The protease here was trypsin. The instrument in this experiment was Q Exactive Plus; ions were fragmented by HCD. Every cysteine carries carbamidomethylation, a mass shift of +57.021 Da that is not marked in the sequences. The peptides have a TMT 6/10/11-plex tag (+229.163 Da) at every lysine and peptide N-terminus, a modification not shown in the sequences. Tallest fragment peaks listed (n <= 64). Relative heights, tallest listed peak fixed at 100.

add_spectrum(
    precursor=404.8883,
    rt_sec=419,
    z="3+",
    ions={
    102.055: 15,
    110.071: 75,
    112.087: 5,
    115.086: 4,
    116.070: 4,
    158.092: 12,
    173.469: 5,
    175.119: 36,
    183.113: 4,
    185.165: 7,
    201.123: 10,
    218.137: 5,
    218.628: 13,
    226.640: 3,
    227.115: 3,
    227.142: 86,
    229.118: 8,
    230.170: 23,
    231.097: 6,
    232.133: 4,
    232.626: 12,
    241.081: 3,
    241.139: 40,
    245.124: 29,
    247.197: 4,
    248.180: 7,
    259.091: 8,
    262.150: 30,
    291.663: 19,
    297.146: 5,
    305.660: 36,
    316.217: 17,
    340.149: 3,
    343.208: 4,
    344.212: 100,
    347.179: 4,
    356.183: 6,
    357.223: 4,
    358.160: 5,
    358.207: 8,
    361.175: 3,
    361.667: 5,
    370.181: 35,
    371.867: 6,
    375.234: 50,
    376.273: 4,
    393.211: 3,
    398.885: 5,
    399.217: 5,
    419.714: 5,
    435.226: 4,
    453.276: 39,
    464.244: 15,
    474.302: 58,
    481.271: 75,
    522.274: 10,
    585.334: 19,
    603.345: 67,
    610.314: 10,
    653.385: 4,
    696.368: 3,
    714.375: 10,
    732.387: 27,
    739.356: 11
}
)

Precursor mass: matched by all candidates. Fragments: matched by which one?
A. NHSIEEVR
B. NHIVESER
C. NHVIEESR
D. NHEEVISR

D, that is, NHEEVISR. Ion types: b and y; matched: 6 for A, 6 for B, 7 for C and 15 for D.

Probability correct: 0.99
Peak identities: b1 at 344.212, b2 at 481.271, Imm-H at 110.071, y5 at 603.345, y4 at 474.302, y3 at 375.234, b2^2+ at 241.139, a2 at 453.276, y1 at 175.119, b3^2+ at 305.660, b4^2+ at 370.181, y2 at 262.150, y2-NH3 at 245.124, y6 at 732.387, intact tag at 230.170, y5-H2O at 585.334, a1 at 316.217, Imm-E at 102.055, b2-NH3 at 464.244, b2-NH3^2+ at 232.626, y1-NH3 at 158.092, b4 at 739.356, internal-IS at 201.123, y6-H2O at 714.375, b3 at 610.314, internal-EV at 229.118, y3-NH3 at 358.207, internal-EE at 259.091, internal-EE-CO at 231.097, internal-EEV at 358.160, Imm-R-NH3 at 112.087, b5^2+ at 419.714, prec-NH3^3+ at 399.217, b3-NH3^2+ at 297.146, prec-H2O^3+ at 398.885, b4-NH3^2+ at 361.667, y3-H2O at 357.223, b2-H2O^2+ at 232.133, y7^2+ at 435.226, internal-IS-H2O at 183.113, internal-EEV-H2O at 340.149, b4-H2O^2+ at 361.175, internal-EE-H2O at 241.081